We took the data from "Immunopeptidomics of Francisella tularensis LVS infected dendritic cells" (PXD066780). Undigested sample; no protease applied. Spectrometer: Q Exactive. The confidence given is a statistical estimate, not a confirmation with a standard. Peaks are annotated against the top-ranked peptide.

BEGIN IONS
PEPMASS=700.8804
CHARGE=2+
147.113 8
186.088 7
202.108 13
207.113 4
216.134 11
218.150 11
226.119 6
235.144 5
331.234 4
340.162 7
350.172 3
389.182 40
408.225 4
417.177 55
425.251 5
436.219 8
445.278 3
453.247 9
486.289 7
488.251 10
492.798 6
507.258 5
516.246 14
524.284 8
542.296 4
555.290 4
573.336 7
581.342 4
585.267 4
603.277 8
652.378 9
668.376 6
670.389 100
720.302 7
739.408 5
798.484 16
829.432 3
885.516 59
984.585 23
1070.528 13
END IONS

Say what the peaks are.
147.113: y1+, 186.088: internal AN, 216.134: internal SK, 218.150: y2+, 226.119: a3+, 331.234: y3+, 340.162: internal PGAN, 350.172: internal YVS, 389.182: a4+, 417.177: b4+, 445.278: y4+, 453.247: internal PGANL, 488.251: a5+, 492.798: y10++, 516.246: b5+, 524.284: internal PGANLA, 573.336: y6+, 585.267: b6-H2O+, 603.277: b6+, 670.389: y7+, 798.484: y8+, 885.516: y9+, 984.585: y10+, 1070.528: b11+

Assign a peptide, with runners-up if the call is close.
(pyro)-QAAYVSKPGANLAK (confidence 0.99)